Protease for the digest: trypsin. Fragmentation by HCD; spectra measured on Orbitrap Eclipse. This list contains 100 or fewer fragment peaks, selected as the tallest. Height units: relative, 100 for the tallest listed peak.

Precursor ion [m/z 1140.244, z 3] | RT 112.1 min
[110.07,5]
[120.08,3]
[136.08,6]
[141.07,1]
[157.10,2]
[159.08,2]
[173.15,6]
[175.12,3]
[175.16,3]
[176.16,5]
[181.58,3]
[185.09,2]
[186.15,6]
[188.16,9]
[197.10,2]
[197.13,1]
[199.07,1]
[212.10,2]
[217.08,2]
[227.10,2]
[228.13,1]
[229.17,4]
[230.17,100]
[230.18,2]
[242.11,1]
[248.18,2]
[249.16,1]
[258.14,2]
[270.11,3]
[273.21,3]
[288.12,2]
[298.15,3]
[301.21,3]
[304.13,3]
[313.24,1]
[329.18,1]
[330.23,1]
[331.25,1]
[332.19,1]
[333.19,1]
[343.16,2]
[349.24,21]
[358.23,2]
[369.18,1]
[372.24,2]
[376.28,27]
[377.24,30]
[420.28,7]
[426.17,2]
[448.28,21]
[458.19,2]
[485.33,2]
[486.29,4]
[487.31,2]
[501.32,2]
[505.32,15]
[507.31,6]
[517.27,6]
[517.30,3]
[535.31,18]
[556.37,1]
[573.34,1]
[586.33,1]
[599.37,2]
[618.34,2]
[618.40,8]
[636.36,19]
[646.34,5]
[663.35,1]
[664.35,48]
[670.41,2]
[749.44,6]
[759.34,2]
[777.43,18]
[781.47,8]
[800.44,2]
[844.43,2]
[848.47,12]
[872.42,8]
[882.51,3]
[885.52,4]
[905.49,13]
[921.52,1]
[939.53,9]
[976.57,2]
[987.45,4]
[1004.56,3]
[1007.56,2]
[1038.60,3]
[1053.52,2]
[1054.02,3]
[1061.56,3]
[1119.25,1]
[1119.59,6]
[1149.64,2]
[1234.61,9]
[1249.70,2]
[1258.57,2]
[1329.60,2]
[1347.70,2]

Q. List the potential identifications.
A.
#1 (tmt)-FASEIAGVDDLGTTGRGNDM(ox)QVGTYIEK(tmt): almost certain

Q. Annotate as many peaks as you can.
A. 230.17 [tag ion] | 664.35 [b4] | 377.24 [b1] | 376.28 [y1] | 349.24 [a1] | 448.28 [b2] | 636.36 [a4] | 535.31 [b3] | 777.43 [b5] | 505.32 [y2] | 905.49 [b7] | 848.47 [b6] | 939.53 [y6] | 1234.61 [b10] | 781.47 [y4] | 618.40 [y3] | 420.28 [a2] | 507.31 [a3] | 1119.59 [b9] | 749.44 [a5] | 136.08 [Y immonium] | 646.34 [b4-H2O] | 1038.60 [y7] | 1004.56 [b8] | 120.08 [F immonium] | 270.11 [internal ASE-H2O] | 1054.02 [b19(2+) iso1] | 517.30 [b3-H2O] | 882.51 [y5] | 487.31 [y2-H2O] | 1249.70 [y9-CH4SO] | 217.08 [internal SE] | 288.12 [internal ASE] | 159.08 [internal AS] | 258.14 [internal VGT] | 1149.64 [y8-NH3] | 976.57 [a8] | 1347.70 [b11] | 157.10 [internal GV] | 343.16 [internal AGVD] | 1053.52 [b19(2+)] | 228.13 [internal QV] | 199.07 [internal SE-H2O] | 141.07 [internal AS-H2O] | 921.52 [y6-H2O]